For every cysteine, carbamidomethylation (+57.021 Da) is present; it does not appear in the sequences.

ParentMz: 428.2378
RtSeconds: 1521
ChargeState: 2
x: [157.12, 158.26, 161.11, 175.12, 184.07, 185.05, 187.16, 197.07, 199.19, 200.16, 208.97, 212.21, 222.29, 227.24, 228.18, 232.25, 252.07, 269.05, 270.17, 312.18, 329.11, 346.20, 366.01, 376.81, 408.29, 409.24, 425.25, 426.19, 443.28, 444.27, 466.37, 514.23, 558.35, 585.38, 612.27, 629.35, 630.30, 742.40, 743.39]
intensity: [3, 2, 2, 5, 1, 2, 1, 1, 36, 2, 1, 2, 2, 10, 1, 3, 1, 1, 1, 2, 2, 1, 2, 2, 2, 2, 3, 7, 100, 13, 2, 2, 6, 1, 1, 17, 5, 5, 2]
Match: LLADPNGR
Confidence in the match: very high
Formula: C36H62N12O12
Mass error: +0.0 ppm
Matched intensity: 85%
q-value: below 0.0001
Residues the ladder does not order: P5-N6
Fragment annotation: 175.12 -> y(1)+; 232.25 -> y(2)+; 443.28 -> y(4)+; 222.29 -> y(4)++; 558.35 -> y(5)+; 629.35 -> y(6)+; 742.40 -> y(7)+; 227.24 -> b(2)+; 157.12 -> y(1)-H2O+; 425.25 -> y(4)-H2O+; 426.19 -> y(4)-NH3+; 199.19 -> a(2)+; 444.27 -> y(4)+ iso1; 630.30 -> y(6)+ iso1; 743.39 -> y(7)+ iso1

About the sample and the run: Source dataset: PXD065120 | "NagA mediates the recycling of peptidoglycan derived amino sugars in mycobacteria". Sample species: Mycolicibacterium smegmatis. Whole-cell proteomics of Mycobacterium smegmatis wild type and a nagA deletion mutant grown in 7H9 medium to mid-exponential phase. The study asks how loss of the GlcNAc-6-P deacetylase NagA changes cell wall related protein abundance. Sample details: material: whole cells; medium: Middlebrook 7H9; time: mid-exponential phase (OD600 0.8); genotype: nagA deletion mutant. The digestion used trypsin. Measurements were performed with Orbitrap Fusion as the instrument. Fragment m/z values are accurate only to about 0.5.